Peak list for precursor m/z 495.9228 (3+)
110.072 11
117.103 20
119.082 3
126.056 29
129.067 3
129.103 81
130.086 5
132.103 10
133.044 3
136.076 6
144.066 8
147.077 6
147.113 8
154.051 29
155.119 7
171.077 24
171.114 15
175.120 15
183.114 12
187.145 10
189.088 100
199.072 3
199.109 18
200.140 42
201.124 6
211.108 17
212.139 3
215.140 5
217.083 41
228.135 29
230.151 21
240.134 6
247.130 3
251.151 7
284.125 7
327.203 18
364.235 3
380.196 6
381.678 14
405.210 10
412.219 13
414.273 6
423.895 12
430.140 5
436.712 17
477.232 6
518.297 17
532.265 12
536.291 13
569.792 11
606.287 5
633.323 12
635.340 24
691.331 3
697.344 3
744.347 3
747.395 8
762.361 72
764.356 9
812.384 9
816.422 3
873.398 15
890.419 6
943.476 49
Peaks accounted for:
132.103,y1
247.130,y2
532.265,y5
943.476,y9
536.291,y10^2+
635.340,y12^2+
423.895,y12^3+
217.083,b2
697.344,b7
569.792,b11^2+
199.072,b2-H2O
189.088,a2
284.125,internal PGE
327.203,internal PTK
412.219,internal KPGE
Ranking:
- SEPTKPGEKPSTDL (0.99)
Calculated monoisotopic mass: 1484.7359 Da; Bonds covered: 8 of 13; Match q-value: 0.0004; From protein: PH domain-containing protein (NEMVEDRAFT_v1g239456, A7RMV2); Taxon: Nematostella vectensis; Termini: one end was not made by the enzyme; Stretches of unproven order: S1-E2, P3-T4, P6-G7, E8-K9, P10-S11

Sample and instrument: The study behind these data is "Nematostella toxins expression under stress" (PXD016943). Taxon: Nematostella vectensis. Recorded for this sample: material: whole polyps (3 females pooled); strain: North Carolina population; treatment: control (20 °C, normal conditions). Digestion protease: trypsin. Precursors were fragmented using HCD; instrument: Q Exactive.